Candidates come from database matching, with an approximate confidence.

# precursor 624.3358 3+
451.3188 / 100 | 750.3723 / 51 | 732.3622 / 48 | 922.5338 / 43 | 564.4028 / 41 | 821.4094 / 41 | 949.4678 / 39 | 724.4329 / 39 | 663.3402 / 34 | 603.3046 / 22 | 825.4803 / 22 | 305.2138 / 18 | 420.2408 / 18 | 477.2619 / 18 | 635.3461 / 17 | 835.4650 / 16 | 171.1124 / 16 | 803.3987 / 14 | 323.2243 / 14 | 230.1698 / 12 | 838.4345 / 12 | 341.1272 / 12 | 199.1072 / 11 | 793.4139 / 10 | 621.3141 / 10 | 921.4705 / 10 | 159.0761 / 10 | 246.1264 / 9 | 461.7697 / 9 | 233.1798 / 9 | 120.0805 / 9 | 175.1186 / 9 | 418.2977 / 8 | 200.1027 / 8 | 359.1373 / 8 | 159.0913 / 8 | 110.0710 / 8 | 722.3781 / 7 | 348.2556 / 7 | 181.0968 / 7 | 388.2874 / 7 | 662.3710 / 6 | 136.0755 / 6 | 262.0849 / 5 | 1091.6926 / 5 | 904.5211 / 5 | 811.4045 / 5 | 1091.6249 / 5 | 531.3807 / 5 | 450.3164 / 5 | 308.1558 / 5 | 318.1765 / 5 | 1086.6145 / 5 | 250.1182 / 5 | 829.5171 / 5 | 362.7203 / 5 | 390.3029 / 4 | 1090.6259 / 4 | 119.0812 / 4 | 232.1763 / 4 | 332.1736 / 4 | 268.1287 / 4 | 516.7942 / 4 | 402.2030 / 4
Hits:
- (tmtpro)-DGWSAQPTC(cam)IK(tmtpro) (very high)
PTMs: a TMTpro tag on the N-terminus, carbamidomethylation on C9 and a TMTpro tag on K11
Molecular formula: C70[13C]14H133N17[15N]4O24S
Theoretical neutral mass: 1869.9904 Da
Precursor error: -2.6 ppm
Share of listed intensity explained: 74%
Backbone bonds with an ion: 10 of 10
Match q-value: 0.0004
Protein match: Complement factor H (CFH, P08603)
Precursor neutral mass: 1869.986 Da
Residues whose order the peaks leave open: none
Annotation: 451.3188 y1; 564.4028 y2; 724.4329 y3; 362.7203 y3++; 825.4803 y4; 922.5338 y5; 461.7697 y5++; 420.2408 b1; 477.2619 b2; 663.3402 b3; 750.3723 b4; 821.4094 b5; 949.4678 b6; 904.5211 y5-H2O; 516.7942 y6-H2O++; 732.3622 b4-H2O; 803.3987 b5-H2O; 635.3461 a3; 722.3781 a4; 793.4139 a5; 921.4705 a6; 159.0761 internal SA; 171.1124 internal PT-CO; 181.0968 internal PT-H2O; 199.1072 internal PT; 200.1027 internal AQ; 262.0849 internal TC(cam); 341.1272 internal PTC(cam)-H2O; 359.1373 internal PTC(cam); 159.0913 imm W; 305.2138 tag ion

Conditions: The specimen is from Homo sapiens. Protease for the digest: trypsin. Instrument: Orbitrap Exploris 480, HCD.